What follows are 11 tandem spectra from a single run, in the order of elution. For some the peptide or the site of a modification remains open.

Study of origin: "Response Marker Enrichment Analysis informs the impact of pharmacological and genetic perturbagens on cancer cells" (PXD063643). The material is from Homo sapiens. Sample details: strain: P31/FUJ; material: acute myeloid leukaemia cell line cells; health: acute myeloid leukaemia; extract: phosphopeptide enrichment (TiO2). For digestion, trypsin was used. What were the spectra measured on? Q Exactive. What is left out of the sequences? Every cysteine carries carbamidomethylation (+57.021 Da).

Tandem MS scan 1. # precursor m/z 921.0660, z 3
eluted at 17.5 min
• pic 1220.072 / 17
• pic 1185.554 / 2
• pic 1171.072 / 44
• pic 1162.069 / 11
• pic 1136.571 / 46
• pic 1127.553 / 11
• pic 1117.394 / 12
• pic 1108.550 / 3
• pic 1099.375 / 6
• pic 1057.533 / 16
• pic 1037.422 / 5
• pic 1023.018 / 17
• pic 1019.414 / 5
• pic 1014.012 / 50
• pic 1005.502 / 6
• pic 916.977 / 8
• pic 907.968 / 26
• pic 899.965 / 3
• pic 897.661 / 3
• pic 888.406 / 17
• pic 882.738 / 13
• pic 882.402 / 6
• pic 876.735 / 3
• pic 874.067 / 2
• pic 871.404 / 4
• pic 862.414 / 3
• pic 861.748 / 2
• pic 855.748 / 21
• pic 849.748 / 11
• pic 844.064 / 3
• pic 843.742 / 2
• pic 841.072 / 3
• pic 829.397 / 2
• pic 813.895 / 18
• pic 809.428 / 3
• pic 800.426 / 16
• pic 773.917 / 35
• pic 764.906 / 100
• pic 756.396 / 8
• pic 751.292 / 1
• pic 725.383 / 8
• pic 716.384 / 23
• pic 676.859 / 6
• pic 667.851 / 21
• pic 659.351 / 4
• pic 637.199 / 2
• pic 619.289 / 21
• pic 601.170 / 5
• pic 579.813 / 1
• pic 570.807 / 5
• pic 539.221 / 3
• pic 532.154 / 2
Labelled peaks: 813.895 -> y14 2+, 1185.554 -> y22 2+, 637.199 -> b6, 570.807 -> y10-H3PO4 2+, 667.851 -> y12-H3PO4 2+, 716.384 -> y13-H3PO4 2+, 764.906 -> y14-H3PO4 2+, 800.426 -> y15-H3PO4 2+, 907.968 -> y17-H3PO4 2+, 1014.012 -> y19-H3PO4 2+, 1057.533 -> y20-H3PO4 2+, 1136.571 -> y22-H3PO4 2+, 1220.072 -> y23-H2O 2+, 532.154 -> b5-H2O, 539.221 -> b6-H3PO4, 751.292 -> b8-H3PO4, 1037.422 -> b11-H3PO4, 1117.394 -> b11-H2O, 888.406 -> prec-H3PO4 3+
Rank 1: S[Phospho]HSGTSPDNTAPPPPPPRPQPSHS[Phospho]R
Posterior probability: 25%
Alternative assignments: S[Phospho]HSGTSPDNTAPPPPPPRPQPS[Phospho]HSR - 20%; SHS[Phospho]GTSPDNTAPPPPPPRPQPSHS[Phospho]R - 20%; SHS[Phospho]GTSPDNTAPPPPPPRPQPS[Phospho]HSR - 20%
Localization is not certain.
Protein: RalBP1-associated Eps domain-containing protein 1 (REPS1, Q96D71)

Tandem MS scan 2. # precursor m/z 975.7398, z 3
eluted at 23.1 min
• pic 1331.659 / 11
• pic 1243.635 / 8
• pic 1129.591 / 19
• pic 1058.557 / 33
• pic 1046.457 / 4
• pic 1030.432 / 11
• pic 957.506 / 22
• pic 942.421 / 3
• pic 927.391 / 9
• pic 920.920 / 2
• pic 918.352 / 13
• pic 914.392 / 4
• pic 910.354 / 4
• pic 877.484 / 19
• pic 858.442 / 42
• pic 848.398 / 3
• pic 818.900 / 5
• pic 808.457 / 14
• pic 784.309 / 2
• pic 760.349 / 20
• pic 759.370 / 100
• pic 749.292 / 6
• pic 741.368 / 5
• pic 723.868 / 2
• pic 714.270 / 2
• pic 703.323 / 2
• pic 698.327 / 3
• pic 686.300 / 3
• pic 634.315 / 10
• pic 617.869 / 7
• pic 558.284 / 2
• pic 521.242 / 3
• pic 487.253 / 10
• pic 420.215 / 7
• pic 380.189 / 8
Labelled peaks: 420.215 -> y4, 759.370 -> y7 +PQN, 380.189 -> y7 2+, 858.442 -> y8 +V, 957.506 -> y9 +V, 1058.557 -> y10 +T, 1129.591 -> y11 +A, 1243.635 -> y12 +N, 741.368 -> y7-H2O, 749.292 -> b15-H3PO4 2+
Rank 1: S[Phospho]PS[Phospho]PGPNHTSNSSNASNATVVPQNSSAR
Posterior probability: 20%
Alternative assignments: S[Phospho]PSPGPNHTSNS[Phospho]SNASNATVVPQNSSAR - 10%; S[Phospho]PSPGPNHTSNSS[Phospho]NASNATVVPQNSSAR - 10%; SPS[Phospho]PGPNHTSNS[Phospho]SNASNATVVPQNSSAR - 10%
Localization is not certain.

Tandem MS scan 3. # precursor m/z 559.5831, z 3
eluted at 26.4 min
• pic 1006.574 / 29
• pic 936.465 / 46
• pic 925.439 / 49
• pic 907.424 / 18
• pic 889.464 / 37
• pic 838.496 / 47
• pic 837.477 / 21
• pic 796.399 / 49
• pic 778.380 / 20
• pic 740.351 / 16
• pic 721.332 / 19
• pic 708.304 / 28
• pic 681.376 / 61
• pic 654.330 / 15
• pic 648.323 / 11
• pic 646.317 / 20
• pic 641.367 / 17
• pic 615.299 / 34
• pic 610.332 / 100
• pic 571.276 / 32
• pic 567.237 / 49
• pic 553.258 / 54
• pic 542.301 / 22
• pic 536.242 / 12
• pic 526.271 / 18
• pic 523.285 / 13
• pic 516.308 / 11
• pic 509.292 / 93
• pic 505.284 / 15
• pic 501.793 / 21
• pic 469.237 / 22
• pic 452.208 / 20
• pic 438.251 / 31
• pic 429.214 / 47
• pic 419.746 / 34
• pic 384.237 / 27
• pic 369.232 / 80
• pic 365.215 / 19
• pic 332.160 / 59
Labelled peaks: 369.232 -> y3 +PPR, 708.304 -> y6 +TAS[Phospho], 332.160 -> b3 +M[Oxidation]AL, 429.214 -> b4 +P, 526.271 -> b5 +P, 654.330 -> b6 +Q, 438.251 -> y4-H3PO4, 509.292 -> y5-H3PO4, 610.332 -> y6-H3PO4, 681.376 -> y7-H3PO4, 796.399 -> y8-H3PO4, 925.439 -> y9-H3PO4, 567.237 -> y10-H2O 2+, 721.332 -> y13-NH3 2+, 365.215 -> b4-CH4SO
Rank 1: M[Oxidation]ALPPQEDATAS[Phospho]PPR
Posterior probability: 99%
PTMs: oxidation on M1 and phosphorylation on S12 | Protein: Serine/arginine repetitive matrix protein 2 (SRRM2, Q9UQ35)

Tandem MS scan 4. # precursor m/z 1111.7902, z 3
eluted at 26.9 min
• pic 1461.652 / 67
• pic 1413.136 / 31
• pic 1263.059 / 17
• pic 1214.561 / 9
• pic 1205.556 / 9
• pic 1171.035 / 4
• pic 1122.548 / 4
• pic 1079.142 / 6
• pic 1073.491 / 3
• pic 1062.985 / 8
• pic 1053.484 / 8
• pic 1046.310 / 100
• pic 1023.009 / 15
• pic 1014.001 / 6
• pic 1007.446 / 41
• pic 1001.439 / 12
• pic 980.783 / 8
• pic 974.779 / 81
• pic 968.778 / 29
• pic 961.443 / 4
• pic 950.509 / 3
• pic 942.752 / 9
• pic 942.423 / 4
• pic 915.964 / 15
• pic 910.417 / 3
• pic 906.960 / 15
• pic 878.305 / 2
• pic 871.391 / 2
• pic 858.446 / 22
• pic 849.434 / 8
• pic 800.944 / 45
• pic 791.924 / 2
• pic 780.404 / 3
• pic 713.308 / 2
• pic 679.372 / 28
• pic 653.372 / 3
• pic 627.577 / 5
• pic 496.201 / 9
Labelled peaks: 653.372 -> y5, 950.509 -> y8 +PAE, 679.372 -> y12 2+, 800.944 -> y14 2+ +SR, 858.446 -> y15 2+ +D, 915.964 -> y16 2+ +D, 1023.009 -> y18 2+ +VD, 1171.035 -> y20 2+ +T[Phospho]D, 878.305 -> b8, 791.924 -> y14-H2O 2+, 849.434 -> y15-H2O 2+, 906.960 -> y16-H2O 2+, 1014.001 -> y18-H2O 2+, 1263.059 -> y22-H3PO4 2+, 1079.142 -> prec-H3PO4 3+, 496.201 -> internal-PPGED
Rank 1: SQPPGEDS[Phospho]DT[Phospho]DVDDDSRPPGRPAEVHLER
Posterior probability: 65%
Alternative assignments: S[Phospho]QPPGEDSDT[Phospho]DVDDDSRPPGRPAEVHLER - 15%
Localization is not certain.
Protein: Mediator of DNA damage checkpoint protein 1 (MDC1, Q14676)

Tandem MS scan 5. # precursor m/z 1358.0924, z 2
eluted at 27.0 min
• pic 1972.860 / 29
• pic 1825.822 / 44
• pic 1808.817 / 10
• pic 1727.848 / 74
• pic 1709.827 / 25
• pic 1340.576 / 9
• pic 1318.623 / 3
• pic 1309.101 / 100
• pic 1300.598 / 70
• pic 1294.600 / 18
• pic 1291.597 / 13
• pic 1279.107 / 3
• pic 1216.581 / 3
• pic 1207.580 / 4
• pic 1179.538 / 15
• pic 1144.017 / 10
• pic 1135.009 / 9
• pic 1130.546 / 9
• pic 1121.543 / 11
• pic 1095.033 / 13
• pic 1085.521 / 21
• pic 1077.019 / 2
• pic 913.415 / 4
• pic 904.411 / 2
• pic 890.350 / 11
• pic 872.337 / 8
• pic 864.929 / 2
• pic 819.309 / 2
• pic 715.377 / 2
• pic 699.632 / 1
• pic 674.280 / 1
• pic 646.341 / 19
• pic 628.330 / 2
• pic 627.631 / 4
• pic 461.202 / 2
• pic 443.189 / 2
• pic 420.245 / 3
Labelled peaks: 420.245 -> y4, 646.341 -> y6 +PE, 1825.822 -> y17, 913.415 -> y17 2+, 674.280 -> b7, 890.350 -> b9 +SE, 628.330 -> y6-H2O, 1727.848 -> y17-H3PO4, 1808.817 -> y17-NH3, 904.411 -> y17-H2O 2+, 1135.009 -> y21-NH3 2+, 872.337 -> b9-H2O, 1309.101 -> prec-H3PO4 2+, 461.202 -> internal-PFSE
Rank 1: GEGDAPFSEPGTTSTQRPSS[Phospho]PETATK
Posterior probability: 45%

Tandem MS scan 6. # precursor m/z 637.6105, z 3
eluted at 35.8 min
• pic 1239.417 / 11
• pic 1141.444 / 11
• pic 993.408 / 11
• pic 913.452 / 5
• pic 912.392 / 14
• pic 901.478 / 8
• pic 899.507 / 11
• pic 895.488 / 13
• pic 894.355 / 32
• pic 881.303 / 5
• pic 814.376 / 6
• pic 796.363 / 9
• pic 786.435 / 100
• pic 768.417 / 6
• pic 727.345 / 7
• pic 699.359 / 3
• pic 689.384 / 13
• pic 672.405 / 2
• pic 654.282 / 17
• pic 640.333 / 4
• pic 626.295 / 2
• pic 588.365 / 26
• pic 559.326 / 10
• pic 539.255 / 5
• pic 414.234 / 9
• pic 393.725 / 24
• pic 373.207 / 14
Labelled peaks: 559.326 -> y5, 672.405 -> y6 +L, 393.725 -> y7 2+ +N, 901.478 -> y8 +D, 881.303 -> b7, 1239.417 -> b10 +EDN, 539.255 -> b5-H3PO4, 654.282 -> b6-H3PO4, 1141.444 -> b10-H3PO4
Rank 1: RT[Phospho]PSDDEEDNLFAPPK
Posterior probability: 60%
Alternative assignments: RTPS[Phospho]DDEEDNLFAPPK - 30%
Localization is not certain.

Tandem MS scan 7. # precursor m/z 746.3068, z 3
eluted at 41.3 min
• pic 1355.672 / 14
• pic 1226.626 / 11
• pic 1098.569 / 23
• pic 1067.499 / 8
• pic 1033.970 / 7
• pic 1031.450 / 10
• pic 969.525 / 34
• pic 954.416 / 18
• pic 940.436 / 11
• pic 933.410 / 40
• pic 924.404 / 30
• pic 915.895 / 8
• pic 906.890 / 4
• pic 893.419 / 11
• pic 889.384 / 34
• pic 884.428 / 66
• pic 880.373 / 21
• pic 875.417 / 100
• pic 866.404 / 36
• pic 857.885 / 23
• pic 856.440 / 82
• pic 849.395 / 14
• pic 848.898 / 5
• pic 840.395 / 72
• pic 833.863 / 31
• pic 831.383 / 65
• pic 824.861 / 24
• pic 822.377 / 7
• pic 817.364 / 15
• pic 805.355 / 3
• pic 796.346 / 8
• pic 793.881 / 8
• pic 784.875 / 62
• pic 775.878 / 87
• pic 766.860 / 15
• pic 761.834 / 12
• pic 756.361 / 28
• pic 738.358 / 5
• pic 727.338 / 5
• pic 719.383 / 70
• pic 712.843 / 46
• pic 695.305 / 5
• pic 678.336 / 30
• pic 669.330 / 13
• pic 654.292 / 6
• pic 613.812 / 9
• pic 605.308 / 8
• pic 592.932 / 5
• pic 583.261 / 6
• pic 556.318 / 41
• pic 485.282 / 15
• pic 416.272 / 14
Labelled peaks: 583.261 -> y4, 654.292 -> y5 +A, 817.364 -> y6 +Y, 954.416 -> y7 +H, 1067.499 -> y8 +L, 727.338 -> y11 2+ +EQE, 485.282 -> y4-H3PO4, 556.318 -> y5-H3PO4, 719.383 -> y6-H3PO4, 856.440 -> y7-H3PO4, 969.525 -> y8-H3PO4, 1098.569 -> y9-H3PO4, 1226.626 -> y10-H3PO4, 613.812 -> y10-H3PO4 2+, 1355.672 -> y11-H3PO4, 678.336 -> y11-H3PO4 2+, 761.834 -> y12-H3PO4 2+, 805.355 -> y13-H3PO4 2+, 833.863 -> y14-H3PO4 2+, 933.410 -> y16-H3PO4 2+
Rank 1: SWAQGSS[Phospho]EQELHYAS[Phospho]LQR
Posterior probability: 85%
Alternative assignments: SWAQGS[Phospho]SEQELHYAS[Phospho]LQR - 10%
Localization is not certain.
PTMs: phosphorylation on S7 and phosphorylation on S15 | Protein: Leukocyte-specific transcript 1 protein (LST1, O00453)

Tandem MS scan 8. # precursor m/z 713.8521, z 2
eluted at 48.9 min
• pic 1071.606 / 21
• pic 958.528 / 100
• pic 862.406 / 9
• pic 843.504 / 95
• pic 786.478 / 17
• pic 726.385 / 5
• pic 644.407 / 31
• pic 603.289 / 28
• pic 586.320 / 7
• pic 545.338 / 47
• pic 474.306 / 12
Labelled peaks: 474.306 -> y4, 545.338 -> y5 +A, 644.407 -> y6 +V, 786.478 -> y8 +AA, 843.504 -> y9 +G, 958.528 -> y10 +D, 1071.606 -> y11 +L
Rank 1: TS[Phospho]SLDGAAVAVLSR
Posterior probability: 35%
Alternative assignments: T[Phospho]SSLDGAAVAVLSR - 35%; TSS[Phospho]LDGAAVAVLSR - 25%
Localization is not certain.
Protein: Rho GTPase-activating protein 22 (ARHGAP22, Q7Z5H3)

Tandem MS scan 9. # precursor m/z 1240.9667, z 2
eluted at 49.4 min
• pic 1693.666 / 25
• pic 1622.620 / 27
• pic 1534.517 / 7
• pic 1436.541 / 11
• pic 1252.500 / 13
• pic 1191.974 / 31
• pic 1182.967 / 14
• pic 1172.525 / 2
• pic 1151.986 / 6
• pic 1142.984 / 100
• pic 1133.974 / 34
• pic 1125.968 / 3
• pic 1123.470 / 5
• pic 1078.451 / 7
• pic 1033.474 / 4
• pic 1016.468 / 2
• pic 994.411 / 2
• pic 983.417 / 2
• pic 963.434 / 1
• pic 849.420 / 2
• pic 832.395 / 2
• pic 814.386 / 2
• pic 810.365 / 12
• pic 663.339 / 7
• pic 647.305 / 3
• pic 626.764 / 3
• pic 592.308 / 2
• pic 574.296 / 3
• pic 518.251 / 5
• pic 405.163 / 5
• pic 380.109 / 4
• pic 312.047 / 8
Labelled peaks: 518.251 -> y4, 647.305 -> y5 +E, 810.365 -> y6 +Y, 592.308 -> b5, 663.339 -> b6 +A, 849.420 -> b7 +W, 994.411 -> y8-H3PO4, 1123.470 -> y9-H3PO4, 1252.500 -> y10-H3PO4, 626.764 -> y10-H3PO4 2+, 1534.517 -> y12-H3PO4, 574.296 -> b5-H2O, 832.395 -> b7-NH3, 1033.474 -> b9-H3PO4, 1191.974 -> prec-H3PO4 2+
Rank 1: KNTFTAWS[Phospho]DEES[Phospho]DYEIDDR
Posterior probability: 99%
PTMs: phosphorylation on S8 and phosphorylation on S12 | Protein: La-related protein 1 (LARP1, Q6PKG0)

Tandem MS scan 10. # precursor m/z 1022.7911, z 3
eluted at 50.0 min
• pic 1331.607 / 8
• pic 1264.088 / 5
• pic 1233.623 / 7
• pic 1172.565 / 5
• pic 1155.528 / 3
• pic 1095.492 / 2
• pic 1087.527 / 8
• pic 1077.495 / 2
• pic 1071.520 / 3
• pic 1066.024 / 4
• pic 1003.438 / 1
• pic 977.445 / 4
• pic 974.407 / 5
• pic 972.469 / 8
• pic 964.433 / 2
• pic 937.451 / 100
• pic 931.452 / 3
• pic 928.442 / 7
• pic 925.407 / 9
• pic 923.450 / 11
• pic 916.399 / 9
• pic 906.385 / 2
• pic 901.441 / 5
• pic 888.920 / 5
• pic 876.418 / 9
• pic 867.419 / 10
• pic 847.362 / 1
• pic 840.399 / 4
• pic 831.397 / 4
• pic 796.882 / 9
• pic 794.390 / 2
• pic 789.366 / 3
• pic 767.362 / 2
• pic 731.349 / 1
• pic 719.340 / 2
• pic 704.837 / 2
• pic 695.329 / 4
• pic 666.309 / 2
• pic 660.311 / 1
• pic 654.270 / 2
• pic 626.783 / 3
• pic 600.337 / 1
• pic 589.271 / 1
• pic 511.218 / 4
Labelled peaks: 589.271 -> y7, 660.311 -> y8 +A, 731.349 -> y9 +A, 901.441 -> y11 +GL, 1087.527 -> y12 +W, 704.837 -> y15 2+ +PSH, 796.882 -> y17 2+ +PS, 840.399 -> y18 2+ +S, 888.920 -> y19 2+ +P, 937.451 -> y20 2+ +P, 1066.024 -> y23 2+ +SGL, 831.397 -> y18-H2O 2+, 928.442 -> y20-H2O 2+, 1264.088 -> y27-H3PO4 2+, 925.407 -> b10-H3PO4, 1095.492 -> b12-H3PO4
Rank 1: GDGVLDS[Phospho]PDSGLPPSPSPSHWGLAAGGGGGER
Posterior probability: 85%
PTMs: phosphorylation on S7 | Protein: Refilin-B (RFLNB, Q8N5W9)

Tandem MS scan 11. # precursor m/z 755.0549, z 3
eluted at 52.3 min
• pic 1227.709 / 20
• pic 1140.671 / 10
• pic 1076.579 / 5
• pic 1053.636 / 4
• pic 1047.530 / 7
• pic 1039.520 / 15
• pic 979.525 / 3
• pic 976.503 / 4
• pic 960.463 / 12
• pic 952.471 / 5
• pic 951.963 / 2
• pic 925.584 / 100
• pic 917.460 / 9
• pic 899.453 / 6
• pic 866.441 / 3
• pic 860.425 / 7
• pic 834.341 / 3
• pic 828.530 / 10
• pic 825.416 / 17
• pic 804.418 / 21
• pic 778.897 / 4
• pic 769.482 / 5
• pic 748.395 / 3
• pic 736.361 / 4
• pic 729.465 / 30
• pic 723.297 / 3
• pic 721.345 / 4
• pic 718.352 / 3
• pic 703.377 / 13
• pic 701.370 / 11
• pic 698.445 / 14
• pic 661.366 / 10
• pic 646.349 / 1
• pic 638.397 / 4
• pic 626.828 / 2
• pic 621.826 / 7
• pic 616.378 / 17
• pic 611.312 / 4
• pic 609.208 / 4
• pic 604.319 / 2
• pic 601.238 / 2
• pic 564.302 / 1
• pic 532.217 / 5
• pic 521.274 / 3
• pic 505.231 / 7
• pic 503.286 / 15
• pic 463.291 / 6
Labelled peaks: 503.286 -> y4, 616.378 -> y5 +I, 729.465 -> y6 +L, 828.530 -> y7 +V, 925.584 -> y8 +P, 463.291 -> y8 2+, 1053.636 -> y9 +Q, 1140.671 -> y10 +S, 1227.709 -> y11 +S, 505.231 -> b5, 532.217 -> internal-PGS[Phospho]PL
Rank 1: FAQSAPGS[Phospho]PLSSQPVLITVQR
Posterior probability: 80%
Alternative assignments: FAQS[Phospho]APGSPLSSQPVLITVQR - 10%
Localization is not certain.
Protein: Forkhead box protein K2 (FOXK2, Q01167)